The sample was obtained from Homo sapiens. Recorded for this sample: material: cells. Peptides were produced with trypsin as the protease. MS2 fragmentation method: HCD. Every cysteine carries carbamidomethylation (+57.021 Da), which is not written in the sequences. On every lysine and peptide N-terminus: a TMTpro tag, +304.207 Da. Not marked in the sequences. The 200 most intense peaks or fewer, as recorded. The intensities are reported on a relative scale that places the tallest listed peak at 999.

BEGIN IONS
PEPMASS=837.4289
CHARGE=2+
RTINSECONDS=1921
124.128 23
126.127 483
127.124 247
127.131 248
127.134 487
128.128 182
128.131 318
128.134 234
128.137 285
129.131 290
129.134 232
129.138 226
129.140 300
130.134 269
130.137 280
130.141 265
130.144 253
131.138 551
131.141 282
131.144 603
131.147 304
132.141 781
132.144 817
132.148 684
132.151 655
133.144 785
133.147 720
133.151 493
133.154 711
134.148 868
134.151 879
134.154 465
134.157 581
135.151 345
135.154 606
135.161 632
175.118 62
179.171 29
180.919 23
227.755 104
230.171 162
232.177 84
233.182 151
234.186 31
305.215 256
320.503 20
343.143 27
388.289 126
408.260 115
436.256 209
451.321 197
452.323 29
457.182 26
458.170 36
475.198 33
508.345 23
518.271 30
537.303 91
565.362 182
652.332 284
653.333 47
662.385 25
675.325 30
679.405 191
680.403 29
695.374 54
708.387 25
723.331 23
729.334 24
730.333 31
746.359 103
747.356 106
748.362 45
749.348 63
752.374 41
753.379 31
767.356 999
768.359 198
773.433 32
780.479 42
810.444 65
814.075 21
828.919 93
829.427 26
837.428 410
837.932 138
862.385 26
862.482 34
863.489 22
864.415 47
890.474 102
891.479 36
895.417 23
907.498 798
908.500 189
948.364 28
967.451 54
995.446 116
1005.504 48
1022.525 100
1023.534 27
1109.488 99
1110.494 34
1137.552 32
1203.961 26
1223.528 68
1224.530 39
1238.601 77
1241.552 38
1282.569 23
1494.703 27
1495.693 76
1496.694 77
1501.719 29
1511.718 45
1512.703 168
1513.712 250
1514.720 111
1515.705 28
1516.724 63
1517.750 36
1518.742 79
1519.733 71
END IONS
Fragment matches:
b4 767.356
tag reporter 134.151
tag reporter 134.148
tag reporter 132.144
y5 907.498
tag reporter 133.144
tag reporter 132.141
tag reporter 133.147
tag reporter 133.154
tag reporter 132.148
tag reporter 132.151
tag reporter 135.161
tag reporter 135.154
tag reporter 131.144
tag reporter 134.157
tag reporter 131.138
tag reporter 133.151
tag reporter 127.134
tag reporter 126.127
tag reporter 134.154
prec(2+) 837.428
tag reporter 135.151
tag reporter 128.131
tag reporter 131.147
tag reporter 129.140
tag reporter 129.131
tag reporter 128.137
b3 652.332
tag reporter 131.141
tag reporter 130.137
tag reporter 130.134
tag reporter 130.141
intact tag 305.215
tag reporter 130.144
tag reporter 127.131
tag reporter 127.124
tag reporter 128.134
tag reporter 129.134
tag reporter 129.138
b1 436.256
b4 M+1 768.359
y1 451.321
y3 679.405
y5 M+1 908.500
tag reporter 128.128
y2 565.362
prec(2+) M+1 837.932
b6 995.446
a1 408.260
y5-NH3 890.474
y6 1022.525
b7 1109.488
prec-NH3(2+) 828.919
b2 537.303
y8 1238.601
b8 1223.528
y4 810.444
b4-H2O 749.348
a6 967.451
y6-NH3 1005.504
b5 864.415
b3 M+1 653.333
b8 M+1 1224.530
y5-NH3 M+1 891.479
int(DPMN) 458.170
b7 M+1 1110.494
y7 1137.552
y1 M+1 452.323
y3 M+1 680.403
y6 M+1 1023.534
int(PMN) 343.143
prec-NH3(2+) M+1 829.427
y3-NH3 662.385
Call: MTDDPMNNK
Probability: 0.99
Theoretical neutral mass: 1672.8410 Da
Error: +1.4 ppm
Explained intensity: 89%
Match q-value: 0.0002
Source protein: Guanine nucleotide exchange factor VAV2 (VAV2, P52735)
Residues: 457-465
Taxon: Homo sapiens
Observed mass: 1672.843 Da